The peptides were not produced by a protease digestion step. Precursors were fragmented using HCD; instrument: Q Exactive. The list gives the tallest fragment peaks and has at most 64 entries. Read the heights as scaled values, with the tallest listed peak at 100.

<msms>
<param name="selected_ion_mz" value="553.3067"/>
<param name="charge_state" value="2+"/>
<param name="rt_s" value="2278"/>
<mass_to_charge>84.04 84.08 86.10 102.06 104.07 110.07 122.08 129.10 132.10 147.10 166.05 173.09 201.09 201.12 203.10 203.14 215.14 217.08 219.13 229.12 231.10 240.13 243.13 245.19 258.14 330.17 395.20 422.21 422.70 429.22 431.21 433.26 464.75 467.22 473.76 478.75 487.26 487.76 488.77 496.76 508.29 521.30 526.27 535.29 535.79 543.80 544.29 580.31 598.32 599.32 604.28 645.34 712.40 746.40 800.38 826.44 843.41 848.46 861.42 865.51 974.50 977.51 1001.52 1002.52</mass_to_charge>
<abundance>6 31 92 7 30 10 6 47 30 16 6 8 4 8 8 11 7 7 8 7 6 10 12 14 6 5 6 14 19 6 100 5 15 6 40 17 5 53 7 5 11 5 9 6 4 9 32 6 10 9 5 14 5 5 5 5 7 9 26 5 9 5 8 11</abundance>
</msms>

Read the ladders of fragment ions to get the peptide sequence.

The precursor ion at m/z 553.3067 carries charge 2+, so its neutral mass is 1104.599 Da.

Stepping through the y ions from the C-terminus, beginning from water plus a proton (19.018):
y1 132.10: +113.08 = L/I
y2 245.19: +113.09 = L/I
y ion 598.32: +353.13 = unidentified residues
y ion 848.46: +250.14 = a gap consistent with H + L/I
y ion 977.51: +129.05 = E
From the final y ion to the whole peptide (MH+): 128.10 = K

b ladder as read from the N-terminus, with a proton (1.007) as the base:
b2 258.14: +257.13 = a gap consistent with A + W, or E + K, or R + T
b3 395.20: +137.06 = H
b4 508.29: +113.09 = L/I
b5 645.34: +137.05 = H
b6 746.40: +101.06 = T
b7 861.42: +115.02 = D
b8 974.50: +113.08 = L/I
Gap between the last b ion and the whole peptide (MH+, less water): 113.10 = L/I

The matched peptide reads KEHLHTDIL and has a calculated mass of 1104.593 Da. The mass differences alone cannot distinguish L from I.

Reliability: 0.90
Labelled peaks:
- 431.21: b7(2+)
- 86.10: immonium L/I
- 487.76: b8(2+)
- 544.29: parent-H2O(2+)
- 84.08: immonium K-NH3
- 132.10: y1
- 861.42: b7
- 422.70: b7-NH3(2+)
- 478.75: b8-H2O(2+)
- 645.34: b5
- 245.19: y2
- 422.21: b7-H2O(2+)
- 508.29: b4
- 598.32: y5
- 240.13: b2-H2O
- 110.07: immonium H
- 974.50: b8
- 848.46: y7
- 201.12: int(DI-CO)
- 229.12: int(DI)
- 102.06: immonium E
- 843.41: b7-H2O
- 217.08: int(TD)
- 395.20: b3
- 580.31: y5-H2O
- 258.14: b2
- 84.04: immonium E-H2O
- 467.22: int(LHTD)
- 746.40: b6
- 977.51: y8
- 330.17: int(TDI)